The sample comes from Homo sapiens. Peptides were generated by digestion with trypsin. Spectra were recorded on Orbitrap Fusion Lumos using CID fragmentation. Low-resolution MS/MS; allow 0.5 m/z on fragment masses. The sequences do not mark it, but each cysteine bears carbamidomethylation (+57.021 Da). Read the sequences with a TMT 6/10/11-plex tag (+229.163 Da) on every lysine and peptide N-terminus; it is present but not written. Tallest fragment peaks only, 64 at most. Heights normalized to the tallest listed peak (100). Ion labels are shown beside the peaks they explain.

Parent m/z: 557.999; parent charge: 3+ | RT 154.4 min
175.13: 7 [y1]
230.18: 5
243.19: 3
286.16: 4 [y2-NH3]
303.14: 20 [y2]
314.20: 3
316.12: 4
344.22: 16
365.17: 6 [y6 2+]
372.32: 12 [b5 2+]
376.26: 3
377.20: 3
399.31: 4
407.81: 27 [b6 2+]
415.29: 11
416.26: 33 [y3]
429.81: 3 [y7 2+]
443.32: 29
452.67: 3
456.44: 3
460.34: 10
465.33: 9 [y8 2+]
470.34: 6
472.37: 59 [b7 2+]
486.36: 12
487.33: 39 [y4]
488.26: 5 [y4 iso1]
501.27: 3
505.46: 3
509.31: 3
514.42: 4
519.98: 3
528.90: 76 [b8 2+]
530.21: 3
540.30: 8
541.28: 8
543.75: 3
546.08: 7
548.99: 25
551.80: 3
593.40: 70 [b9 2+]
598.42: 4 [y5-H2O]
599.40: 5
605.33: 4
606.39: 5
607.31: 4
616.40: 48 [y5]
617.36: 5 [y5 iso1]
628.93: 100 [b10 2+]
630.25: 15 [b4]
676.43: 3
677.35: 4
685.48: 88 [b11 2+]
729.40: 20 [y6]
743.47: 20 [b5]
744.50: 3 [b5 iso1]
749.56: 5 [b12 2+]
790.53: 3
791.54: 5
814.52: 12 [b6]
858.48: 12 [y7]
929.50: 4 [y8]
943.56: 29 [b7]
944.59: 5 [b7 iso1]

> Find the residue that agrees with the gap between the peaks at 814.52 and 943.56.
Spacing 129.04 -> glutamate (E), residue mass 129.04.

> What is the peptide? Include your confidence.
ISSLLAELEAIQR
Confidence: firm, 99%

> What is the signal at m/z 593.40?
Identity of m/z 593.40: b9 2+ - the first 9 residues (ISSLLAELE), charge 2+.